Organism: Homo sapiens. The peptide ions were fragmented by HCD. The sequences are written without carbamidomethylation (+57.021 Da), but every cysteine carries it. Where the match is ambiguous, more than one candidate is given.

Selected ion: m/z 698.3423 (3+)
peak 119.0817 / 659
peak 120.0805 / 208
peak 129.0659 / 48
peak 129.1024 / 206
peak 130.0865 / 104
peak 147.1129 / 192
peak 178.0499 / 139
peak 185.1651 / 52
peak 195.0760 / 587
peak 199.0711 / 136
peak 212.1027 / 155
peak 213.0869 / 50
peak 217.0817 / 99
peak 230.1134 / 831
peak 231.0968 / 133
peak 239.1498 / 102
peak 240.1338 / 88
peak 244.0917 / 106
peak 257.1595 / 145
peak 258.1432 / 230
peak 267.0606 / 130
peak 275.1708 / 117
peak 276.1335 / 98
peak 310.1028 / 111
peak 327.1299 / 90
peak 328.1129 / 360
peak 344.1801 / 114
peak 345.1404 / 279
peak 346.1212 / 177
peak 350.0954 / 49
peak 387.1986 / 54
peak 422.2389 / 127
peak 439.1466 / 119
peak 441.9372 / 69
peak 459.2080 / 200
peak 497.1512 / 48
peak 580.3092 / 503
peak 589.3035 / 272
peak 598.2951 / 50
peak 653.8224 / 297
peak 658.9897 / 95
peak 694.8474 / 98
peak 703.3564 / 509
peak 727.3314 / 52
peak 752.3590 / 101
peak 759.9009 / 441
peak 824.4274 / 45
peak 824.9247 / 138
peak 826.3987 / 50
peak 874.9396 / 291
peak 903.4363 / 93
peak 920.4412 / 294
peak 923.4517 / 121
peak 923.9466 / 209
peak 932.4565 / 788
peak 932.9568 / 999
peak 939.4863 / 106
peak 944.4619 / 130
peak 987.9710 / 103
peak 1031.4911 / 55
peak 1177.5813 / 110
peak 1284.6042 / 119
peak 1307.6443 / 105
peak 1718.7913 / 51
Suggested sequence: TQDTELVETRPAGDGTFQK
Certainty: 99%
Molecular formula: C88H141N25O34 | Theoretical neutral mass: 2092.0073 Da | Precursor mass error: -1.1 ppm | Explained intensity: 74%
Identified fragments:
- y17^2 M+1, 932.9568
- b2, 230.1134
- y17^2, 932.4565
- y13^2, 703.3564
- y5, 580.3092
- y14^2, 759.9009
- b3-NH3, 328.1129
- y12^2, 653.8224
- y9, 920.4412
- y16^2, 874.9396
- b3, 345.1404
- y11^2, 589.3035
- y2-NH3, 258.1432
- y17-NH3^2, 923.9466
- imm. F, 120.0805
- y1-H2O, 129.1024
- internal DTEL, 459.2080
- y1, 147.1129
- internal DTE, 346.1212
- b2-H2O, 212.1027
- y2-H2O, 257.1595
- internal DT-H2O, 199.0711
- internal TE, 231.0968
- y3, 422.2389
- y17-H2O^2, 923.4517
- y2, 275.1708
- internal TEL, 344.1801
- internal QD, 244.0917
- y1-NH3, 130.0865
- y18-NH3^2, 987.9710
- y7, 752.3590
- internal DT, 217.0817
- internal FQ, 276.1335
- y13-NH3^2, 694.8474
- b3-H2O, 327.1299
- internal ETR, 387.1986
- b2-NH3, 213.0869
- internal AG, 129.0659
- y15^2, 824.4274